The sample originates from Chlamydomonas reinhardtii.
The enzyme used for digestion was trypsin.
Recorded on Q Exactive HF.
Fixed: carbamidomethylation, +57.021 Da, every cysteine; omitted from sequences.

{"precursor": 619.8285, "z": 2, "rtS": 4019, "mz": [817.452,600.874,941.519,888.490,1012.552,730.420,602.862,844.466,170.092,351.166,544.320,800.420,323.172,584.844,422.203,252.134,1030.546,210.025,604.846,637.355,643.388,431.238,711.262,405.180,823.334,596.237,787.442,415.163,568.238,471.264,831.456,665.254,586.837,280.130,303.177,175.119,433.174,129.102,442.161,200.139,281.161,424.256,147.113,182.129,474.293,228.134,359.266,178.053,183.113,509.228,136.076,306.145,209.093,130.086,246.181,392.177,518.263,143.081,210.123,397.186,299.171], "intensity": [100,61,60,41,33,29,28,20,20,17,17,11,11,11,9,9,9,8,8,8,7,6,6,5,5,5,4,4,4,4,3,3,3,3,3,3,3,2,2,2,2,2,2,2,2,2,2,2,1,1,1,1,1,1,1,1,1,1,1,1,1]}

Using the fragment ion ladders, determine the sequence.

The uncharged mass of the precursor at m/z 619.8285 (2+) is 1237.642 Da.

y ladder (C-terminus first), start = water + proton (19.018):
y1 175.119: +156.101 = R
y2 303.177: +128.058 = Q
y3 431.238: +128.061 = Q
y4 544.320: +113.082 = L/I
y5 643.388: +99.068 = V
y6 730.420: +87.032 = S
y7 817.452: +87.032 = S
y8 888.490: +71.038 = A
MH+ exceeds the last y ion by 350.16, corresponding to unidentified residues

Series: b; read from: N-terminus; start: a proton (1.007):
b2 209.093: +208.086 = a gap that fits A + H (order open)
b3 280.130: +71.037 = A
b4 351.166: +71.036 = A
b5 422.203: +71.037 = A

Combined: [gap 208.086]AAASSVLQQR. These steps give only the mass of each gap. L = Leu or Ile.

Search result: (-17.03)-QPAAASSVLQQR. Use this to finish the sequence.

(-17.03)-QP accounts for the 208.086 gap (calc. 208.085).
Whole peptide: calculated 1237.641 Da, measured 1237.642.

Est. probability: 0.99
Explained peaks: [(817.45, "y7"), (941.52, "y9-H2O"), (888.49, "y8"), (1012.55, "y10-H2O"), (730.42, "y6"), (351.17, "b4"), (544.32, "y4"), (800.42, "y7-NH3"), (323.17, "a4"), (422.20, "b5"), (252.13, "a3"), (643.39, "y5"), (431.24, "y3"), (405.18, "b5-NH3"), (471.26, "y9-H2O²⁺"), (280.13, "b3"), (303.18, "y2"), (175.12, "y1"), (209.09, "b2"), (143.08, "int(AA)")]